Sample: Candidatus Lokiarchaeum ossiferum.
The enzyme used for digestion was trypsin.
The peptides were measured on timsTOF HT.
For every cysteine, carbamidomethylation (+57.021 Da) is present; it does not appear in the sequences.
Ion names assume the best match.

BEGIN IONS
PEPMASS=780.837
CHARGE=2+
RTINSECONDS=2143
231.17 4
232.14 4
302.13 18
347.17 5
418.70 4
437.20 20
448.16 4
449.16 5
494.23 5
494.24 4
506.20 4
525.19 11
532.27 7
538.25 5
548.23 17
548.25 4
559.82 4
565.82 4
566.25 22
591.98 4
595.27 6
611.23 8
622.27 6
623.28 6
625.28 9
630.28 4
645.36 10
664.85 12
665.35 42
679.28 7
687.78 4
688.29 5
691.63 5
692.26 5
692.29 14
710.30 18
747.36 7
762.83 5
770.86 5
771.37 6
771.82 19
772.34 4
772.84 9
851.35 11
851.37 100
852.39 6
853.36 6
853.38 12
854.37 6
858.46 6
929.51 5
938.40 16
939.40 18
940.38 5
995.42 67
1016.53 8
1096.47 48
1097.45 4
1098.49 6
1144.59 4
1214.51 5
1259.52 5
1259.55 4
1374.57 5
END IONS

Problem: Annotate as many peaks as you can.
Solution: y2 = 232.14, b3 = 302.13, y3 = 347.17, y4 = 494.23, a5 = 538.25, b5-H2O = 548.23, b5 = 566.25, a6 = 595.27, b6 = 623.28, y5 = 625.28, y11^2 = 630.28, y12-NH3^2 = 679.28, y12^2 = 687.78, y12^2 M+1 = 688.29, b7-H2O = 692.29, b7 = 710.30, precursor-H2O^2 = 771.82, y7 = 851.37, y8 = 938.40, y8 M+1 = 939.40, y9 = 995.42, y10 = 1096.47, b11 = 1214.51, y11 = 1259.55, y12 = 1374.57

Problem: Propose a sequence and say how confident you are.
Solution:
1) VSDYTGSPEMFDGR (prob. 99%)
Probable second peptide in the scan: DDPSQSANVLGEAQK [z=2] - y6 = 645.36, y9 = 929.51, y10 = 1016.53, y11 = 1144.59